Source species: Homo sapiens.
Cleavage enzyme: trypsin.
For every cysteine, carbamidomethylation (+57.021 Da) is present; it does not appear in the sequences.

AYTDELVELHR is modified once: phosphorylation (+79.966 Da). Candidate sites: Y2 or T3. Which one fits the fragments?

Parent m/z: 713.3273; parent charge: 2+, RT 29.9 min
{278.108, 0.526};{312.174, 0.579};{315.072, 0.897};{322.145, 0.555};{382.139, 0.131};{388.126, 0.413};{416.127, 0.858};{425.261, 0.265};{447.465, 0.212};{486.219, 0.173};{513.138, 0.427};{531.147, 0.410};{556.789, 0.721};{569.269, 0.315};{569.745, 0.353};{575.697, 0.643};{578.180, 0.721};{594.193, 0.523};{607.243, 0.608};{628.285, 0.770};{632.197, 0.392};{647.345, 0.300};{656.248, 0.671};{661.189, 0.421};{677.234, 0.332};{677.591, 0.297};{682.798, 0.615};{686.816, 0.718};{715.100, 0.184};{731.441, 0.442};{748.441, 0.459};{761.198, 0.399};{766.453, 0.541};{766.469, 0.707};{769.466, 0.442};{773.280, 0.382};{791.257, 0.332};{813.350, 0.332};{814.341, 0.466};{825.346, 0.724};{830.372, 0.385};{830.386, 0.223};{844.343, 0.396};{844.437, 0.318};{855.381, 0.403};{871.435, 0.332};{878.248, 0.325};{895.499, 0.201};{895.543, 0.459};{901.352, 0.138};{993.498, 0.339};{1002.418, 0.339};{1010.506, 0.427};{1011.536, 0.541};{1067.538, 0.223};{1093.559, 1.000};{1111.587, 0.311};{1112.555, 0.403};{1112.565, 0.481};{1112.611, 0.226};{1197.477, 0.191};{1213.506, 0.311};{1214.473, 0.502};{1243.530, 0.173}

The site is Y2, and the peptide is written AY(ph)TDELVELHR. The assignment to Y2 agrees with b2 at 315.072 and y9 at 1111.587, while the assignment to T3 does not.

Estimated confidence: 99%
Fragment matches:
- 312.174: y2
- 315.072: b2
- 388.126: a3
- 416.127: b3
- 425.261: y3
- 513.138: b4-H2O
- 531.147: b4
- 748.441: y6-H2O
- 766.453: y6
- 773.280: b6
- 895.499: y7
- 993.498: y8-NH3
- 1093.559: y9-H2O
- 1111.587: y9